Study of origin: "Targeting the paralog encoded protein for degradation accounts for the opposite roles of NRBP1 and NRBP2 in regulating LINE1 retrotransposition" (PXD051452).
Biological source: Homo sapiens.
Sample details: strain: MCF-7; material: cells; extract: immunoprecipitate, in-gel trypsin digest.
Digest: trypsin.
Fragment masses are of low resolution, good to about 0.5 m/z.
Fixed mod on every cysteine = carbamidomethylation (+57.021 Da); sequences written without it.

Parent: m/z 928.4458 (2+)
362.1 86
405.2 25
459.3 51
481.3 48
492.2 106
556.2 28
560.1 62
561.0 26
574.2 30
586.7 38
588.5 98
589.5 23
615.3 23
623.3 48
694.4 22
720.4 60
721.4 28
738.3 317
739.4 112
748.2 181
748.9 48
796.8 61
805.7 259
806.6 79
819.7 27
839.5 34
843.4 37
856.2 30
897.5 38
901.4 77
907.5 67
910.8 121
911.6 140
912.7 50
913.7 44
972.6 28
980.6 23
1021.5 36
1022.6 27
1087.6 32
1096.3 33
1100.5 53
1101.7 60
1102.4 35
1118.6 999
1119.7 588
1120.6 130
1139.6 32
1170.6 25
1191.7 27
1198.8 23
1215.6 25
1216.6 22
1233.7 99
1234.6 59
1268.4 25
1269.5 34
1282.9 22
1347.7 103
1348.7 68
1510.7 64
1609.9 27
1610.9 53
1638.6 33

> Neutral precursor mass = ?
First m/z − 1.00728, then × 2: 1854.877 Da.

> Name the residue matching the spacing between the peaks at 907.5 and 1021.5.
It works out to 114.0, which fits asparagine (N) (residue mass 114.0).

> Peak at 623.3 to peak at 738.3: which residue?
Difference 115.0, in line with aspartate (D) (residue mass 115.0).

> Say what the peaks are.
459.3 [y4]; 588.5 [y5 +E]; 907.5 [y8 +FGD]; 1021.5 [y9 +N]; 1118.6 [y10 +P]; 1233.7 [y11 +D]; 1347.7 [y12 +N]; 748.2 [y13²⁺ +F]; 805.7 [y14²⁺ +D]; 362.1 [b3 +FVD]; 623.3 [b5 +FN]; 738.3 [b6 +D]; 1510.7 [b13]; 1100.5 [y10-H2O]; 1101.7 [y10-NH3]; 1215.6 [y11-H2O]; 492.2 [b4-NH3]; 720.4 [b6-H2O]; 481.3 [a4]; 589.5 [y5+i]; 739.4 [b6+i]; 1022.6 [y9+i]; 1119.7 [y10+i]; 1234.6 [y11+i]; 1348.7 [y12+i]

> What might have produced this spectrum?
FVDFNDPNFGDELKAK
Confidence: 99%

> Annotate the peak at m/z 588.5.
m/z 588.5 is assigned as y5, that is, the last 5 residues (ELKAK), charge 1+.

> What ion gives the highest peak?
Assignment for m/z 1118.6: y10, i.e. the last 10 residues (PNFGDELKAK), charge 1+.